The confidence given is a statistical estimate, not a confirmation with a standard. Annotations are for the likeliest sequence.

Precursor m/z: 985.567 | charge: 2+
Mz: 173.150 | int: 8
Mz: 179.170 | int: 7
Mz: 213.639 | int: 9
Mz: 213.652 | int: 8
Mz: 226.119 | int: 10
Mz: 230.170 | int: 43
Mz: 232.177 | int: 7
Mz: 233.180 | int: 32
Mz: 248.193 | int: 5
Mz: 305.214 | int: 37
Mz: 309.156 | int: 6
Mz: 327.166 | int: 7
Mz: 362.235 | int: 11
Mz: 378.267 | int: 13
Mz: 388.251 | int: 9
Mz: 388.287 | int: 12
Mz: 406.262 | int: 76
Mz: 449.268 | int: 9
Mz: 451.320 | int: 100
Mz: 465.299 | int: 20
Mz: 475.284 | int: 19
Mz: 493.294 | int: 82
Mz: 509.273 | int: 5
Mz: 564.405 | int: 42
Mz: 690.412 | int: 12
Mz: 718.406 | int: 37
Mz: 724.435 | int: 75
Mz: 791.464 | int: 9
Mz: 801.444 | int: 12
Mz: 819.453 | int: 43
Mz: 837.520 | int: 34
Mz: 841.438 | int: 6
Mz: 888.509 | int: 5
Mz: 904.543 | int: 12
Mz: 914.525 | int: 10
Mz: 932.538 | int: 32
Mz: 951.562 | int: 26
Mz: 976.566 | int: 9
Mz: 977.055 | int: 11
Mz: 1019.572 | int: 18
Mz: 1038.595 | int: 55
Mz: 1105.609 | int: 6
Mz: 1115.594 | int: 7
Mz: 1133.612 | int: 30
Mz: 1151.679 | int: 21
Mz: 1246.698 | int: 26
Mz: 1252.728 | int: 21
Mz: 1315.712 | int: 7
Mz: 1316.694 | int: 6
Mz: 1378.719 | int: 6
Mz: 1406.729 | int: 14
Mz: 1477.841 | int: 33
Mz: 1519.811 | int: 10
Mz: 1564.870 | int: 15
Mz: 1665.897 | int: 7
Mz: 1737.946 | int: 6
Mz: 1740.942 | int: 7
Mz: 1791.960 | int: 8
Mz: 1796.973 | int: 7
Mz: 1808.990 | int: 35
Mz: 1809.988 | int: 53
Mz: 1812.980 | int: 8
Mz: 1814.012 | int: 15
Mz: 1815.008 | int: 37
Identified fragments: [(451.320, "y1 +K[+304.2071]"), (564.405, "y2 +L"), (724.435, "y3 +C[+57.0215]"), (837.520, "y4 +L"), (951.562, "y5 +N"), (1038.595, "y6 +S"), (1151.679, "y7 +L"), (1252.728, "y8 +T"), (1477.841, "y10 +PQ"), (1564.870, "y11 +S"), (406.262, "b1 +[+304.2071]-T"), (493.294, "b2 +S"), (718.406, "b4 +PQ"), (819.453, "b5 +T"), (932.538, "b6 +L"), (1019.572, "b7 +S"), (1133.612, "b8 +N"), (1246.698, "b9 +L"), (1406.729, "b10 +C[+57.0215]"), (1519.811, "b11 +L"), (475.284, "b2-H2O"), (801.444, "b5-H2O"), (914.525, "b6-H2O"), (1115.594, "b8-H2O"), (378.267, "a1"), (465.299, "a2"), (690.412, "a4"), (791.464, "a5"), (904.543, "a6"), (976.566, "p-H2O 2+"), (977.055, "p-NH3 2+"), (226.119, "int. PQ"), (309.156, "int. PQT-H2O"), (327.166, "int. PQT"), (305.214, "intact tag")]
Best match: [+304.2071]-TSPQTLSNLC[+57.0215]LK[+304.2071], 0.99
Mods: a TMTpro tag on the N-terminus, carbamidomethylation on C10 and a TMTpro tag on K12
Formula: C73[13C]14H150N18[15N]4O26S
Theoretical neutral mass: 1969.1163 Da
Matched intensity: 72%
Bond coverage: 10 of 11
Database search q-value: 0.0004
Neutral mass: 1969.119 Da
Residues whose order the peaks leave open: P3-Q4

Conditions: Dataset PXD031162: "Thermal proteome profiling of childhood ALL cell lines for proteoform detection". The sample was sourced from Homo sapiens. The protein sample was treated with trypsin for digestion. MS/MS on Q Exactive HF, fragmentation by HCD.